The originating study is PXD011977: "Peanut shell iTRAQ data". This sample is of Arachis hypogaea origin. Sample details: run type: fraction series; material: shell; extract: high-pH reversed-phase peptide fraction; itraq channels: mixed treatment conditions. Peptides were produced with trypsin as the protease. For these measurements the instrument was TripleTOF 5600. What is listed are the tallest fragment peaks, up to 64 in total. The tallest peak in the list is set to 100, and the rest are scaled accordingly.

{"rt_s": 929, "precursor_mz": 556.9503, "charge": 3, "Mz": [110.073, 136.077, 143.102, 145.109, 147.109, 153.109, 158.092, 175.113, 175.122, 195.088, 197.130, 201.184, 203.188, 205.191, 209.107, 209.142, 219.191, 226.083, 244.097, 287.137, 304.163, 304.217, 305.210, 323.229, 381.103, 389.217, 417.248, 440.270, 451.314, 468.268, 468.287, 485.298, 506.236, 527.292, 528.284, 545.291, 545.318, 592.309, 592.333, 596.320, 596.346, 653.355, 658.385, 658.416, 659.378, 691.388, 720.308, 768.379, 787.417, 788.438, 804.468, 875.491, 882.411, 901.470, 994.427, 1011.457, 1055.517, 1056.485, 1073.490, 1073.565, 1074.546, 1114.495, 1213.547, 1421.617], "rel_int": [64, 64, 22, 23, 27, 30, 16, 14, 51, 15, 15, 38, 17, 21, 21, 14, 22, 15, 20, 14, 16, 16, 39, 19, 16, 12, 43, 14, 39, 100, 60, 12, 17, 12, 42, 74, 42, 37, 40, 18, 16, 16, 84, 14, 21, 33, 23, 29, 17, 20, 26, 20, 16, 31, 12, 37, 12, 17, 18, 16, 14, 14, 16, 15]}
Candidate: [+304.2054]-YQGDNELQLER, probability 99%
Error: -7.8 ppm
Intensity explained: 40%
Bonds covered: 9 of 10
Species: Arachis hypogaea
Measured neutral mass: 1667.829 Da
Order not fixed by the main ion series: L7-Q8
Ions assigned: 468.268: b1, 658.385: y5, 136.077: imm(Y), 175.122: y1, 417.248: y3, 528.284: y4-17, 305.210: tag ion, 1011.457: b6, 901.470: y7, 768.379: b4, 787.417: y6, 1056.485: y9-17, 653.355: b3, 158.092: y1-17, 596.346: b2, 304.163: y2, 882.411: b5, 287.137: y2-17, 527.292: y4-18, 994.427: b6-17, 1055.517: y9-18